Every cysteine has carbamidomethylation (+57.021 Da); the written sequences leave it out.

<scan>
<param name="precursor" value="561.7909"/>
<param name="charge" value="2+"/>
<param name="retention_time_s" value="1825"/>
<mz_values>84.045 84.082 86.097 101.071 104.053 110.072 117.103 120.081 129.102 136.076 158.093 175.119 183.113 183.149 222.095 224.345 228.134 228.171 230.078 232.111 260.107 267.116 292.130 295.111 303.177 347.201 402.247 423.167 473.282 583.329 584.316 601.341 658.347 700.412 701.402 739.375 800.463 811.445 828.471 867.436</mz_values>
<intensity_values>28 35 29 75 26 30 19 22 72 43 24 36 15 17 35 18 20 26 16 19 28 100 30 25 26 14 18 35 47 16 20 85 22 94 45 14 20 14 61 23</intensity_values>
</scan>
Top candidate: MYQVQAVAGR, almost certain, 99%
Formula: C48H79N15O14S
Precursor error: +1.9 ppm
Intensity explained: 60%
Bonds covered: 7 of 9
Protein: Lipid II isoglutaminyl synthase (glutamine-hydrolyzing) subunit MurT (murT, A0ABY6I485)
Residues: 280-289
Taxon: Streptomyces peucetius
Fragment matches: immonium Q-NH3 at 84.045, immonium Q at 101.071, immonium M at 104.053, immonium Y at 136.076, y1-NH3 at 158.093, y1 at 175.119, int. QV at 228.134, a2 at 267.116, int. YQ at 292.130, b2 at 295.111, y3 at 303.177, y4 at 402.247, b3 at 423.167, y5 at 473.282, y6-NH3 at 584.316, y6 at 601.341, y7 at 700.412, y8-NH3 at 811.445, y8 at 828.471

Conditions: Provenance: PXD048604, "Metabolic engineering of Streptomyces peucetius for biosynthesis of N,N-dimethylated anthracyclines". Sample origin: Streptomyces peucetius subsp. caesius. The peptides result from digestion with trypsin. Instrument used: Q Exactive HF. Fragmentation used: HCD.